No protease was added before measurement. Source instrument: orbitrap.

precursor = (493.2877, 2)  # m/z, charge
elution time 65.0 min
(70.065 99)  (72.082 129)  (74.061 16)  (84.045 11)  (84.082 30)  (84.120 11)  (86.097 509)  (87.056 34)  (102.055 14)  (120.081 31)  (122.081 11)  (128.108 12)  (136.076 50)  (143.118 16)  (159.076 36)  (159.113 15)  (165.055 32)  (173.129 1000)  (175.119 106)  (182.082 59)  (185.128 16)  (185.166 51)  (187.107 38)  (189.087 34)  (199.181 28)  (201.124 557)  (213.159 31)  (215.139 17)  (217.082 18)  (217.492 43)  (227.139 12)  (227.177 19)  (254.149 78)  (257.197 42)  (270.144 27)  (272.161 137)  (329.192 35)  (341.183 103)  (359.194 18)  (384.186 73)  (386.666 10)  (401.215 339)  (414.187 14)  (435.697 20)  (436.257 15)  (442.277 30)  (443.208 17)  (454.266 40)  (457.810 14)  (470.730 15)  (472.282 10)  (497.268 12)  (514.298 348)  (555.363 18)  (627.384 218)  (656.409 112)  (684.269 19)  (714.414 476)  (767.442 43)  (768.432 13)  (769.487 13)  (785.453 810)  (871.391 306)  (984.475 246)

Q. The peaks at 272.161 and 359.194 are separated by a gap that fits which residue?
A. Gap of 87.033 observed, consistent with residue mass 87.032 for serine (S).

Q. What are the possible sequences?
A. SLASIIPER (99%)

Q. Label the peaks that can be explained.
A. 175.119 -> y1, 401.215 -> y3, 514.298 -> y4, 627.384 -> y5, 714.414 -> y6, 785.453 -> y7, 201.124 -> b2, 272.161 -> b3, 359.194 -> b4, 472.282 -> b5, 384.186 -> y3-NH3, 497.268 -> y4-NH3, 767.442 -> y7-H2O, 768.432 -> y7-NH3, 254.149 -> b3-H2O, 341.183 -> b4-H2O, 454.266 -> b5-H2O, 173.129 -> a2, 159.076 -> int AS, 185.128 -> int LA, 199.181 -> int II-CO, 227.177 -> int II, 70.065 -> imm(P), 84.045 -> imm(E-H2O), 86.097 -> imm(L/I), 102.055 -> imm(E)